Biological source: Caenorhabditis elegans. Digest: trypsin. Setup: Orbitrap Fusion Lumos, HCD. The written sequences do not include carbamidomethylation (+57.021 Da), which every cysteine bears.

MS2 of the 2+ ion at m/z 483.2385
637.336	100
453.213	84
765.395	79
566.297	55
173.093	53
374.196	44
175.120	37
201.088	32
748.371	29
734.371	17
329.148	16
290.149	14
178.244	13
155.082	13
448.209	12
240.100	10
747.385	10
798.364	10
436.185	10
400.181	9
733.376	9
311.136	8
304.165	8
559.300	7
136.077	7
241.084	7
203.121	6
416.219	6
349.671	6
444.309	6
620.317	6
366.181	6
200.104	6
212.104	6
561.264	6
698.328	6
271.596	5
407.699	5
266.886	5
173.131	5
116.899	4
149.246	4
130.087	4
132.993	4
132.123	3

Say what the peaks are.
immonium Y	136.077
a_2+	173.093
y_1+	175.120
int. QA	200.104
b_2+	201.088
y_2+	290.149
b_3-H2O+	311.136
b_3+	329.148
y_6-H2O++	374.196
b_4+	400.181
y_3-NH3+	436.185
y_3+	453.213
y_4+	566.297
y_5+	637.336
y_6-H2O+	747.385
y_6-NH3+	748.371
y_6+	765.395

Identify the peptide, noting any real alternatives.
AEQAIYDR, probability 99%

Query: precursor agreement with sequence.
Using the theoretical m/z of 483.2380, one obtains an error of +1.1 ppm.

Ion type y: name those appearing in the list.
y1, y2, y3, y4, y5 and y6.

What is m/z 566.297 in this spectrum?
mz=566.297; ion=y_4+; description=the last 4 residues (IYDR), charge 1+

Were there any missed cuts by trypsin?
It has none.